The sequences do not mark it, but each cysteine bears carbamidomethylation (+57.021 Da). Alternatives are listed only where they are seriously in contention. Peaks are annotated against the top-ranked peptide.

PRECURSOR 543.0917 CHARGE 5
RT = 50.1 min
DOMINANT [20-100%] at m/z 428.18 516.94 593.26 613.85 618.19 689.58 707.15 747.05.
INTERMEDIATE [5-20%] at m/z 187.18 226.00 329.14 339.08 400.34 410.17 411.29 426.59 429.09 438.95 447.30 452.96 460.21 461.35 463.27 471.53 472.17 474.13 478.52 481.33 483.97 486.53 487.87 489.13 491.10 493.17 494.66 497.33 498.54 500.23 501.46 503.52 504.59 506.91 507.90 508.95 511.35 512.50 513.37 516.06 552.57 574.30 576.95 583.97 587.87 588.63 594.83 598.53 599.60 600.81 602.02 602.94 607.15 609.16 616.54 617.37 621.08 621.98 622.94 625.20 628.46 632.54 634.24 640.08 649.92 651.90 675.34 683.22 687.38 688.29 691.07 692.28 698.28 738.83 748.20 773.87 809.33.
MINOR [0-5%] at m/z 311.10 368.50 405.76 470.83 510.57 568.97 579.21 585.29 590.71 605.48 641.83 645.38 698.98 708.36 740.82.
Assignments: 428.18 b(4)-H2O, 616.54 y(5) or y(10)²⁺, 552.57 y(9)²⁺, 773.87 y(14)²⁺, 516.06 y(14)³⁺, 429.09 b(4)-H2O 13C
Candidate sequences:
1) DKTTVRCPHAATAAKMAERITRAR | 0.90
Formula: C111H195N41O34S2; Error: -0.4 ppm; Protein match: Chorismate synthase (SPCC1223.14, O74413); Species: Schizosaccharomyces pombe; Precursor neutral mass: 2710.422 Da; Stretches of unproven order: D1-A10, A11-K15, M16-R24

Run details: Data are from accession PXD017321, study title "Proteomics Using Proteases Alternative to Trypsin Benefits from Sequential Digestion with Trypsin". The material is from Schizosaccharomyces pombe OY26. Sample conditions: strain: oy26; material: whole cell lysate; extract: in-gel digest with AspN. enzyme=Asp-N. How were the spectra acquired? On LTQ Orbitrap Elite, using CID. Low-resolution MS/MS; allow 0.5 m/z on fragment masses.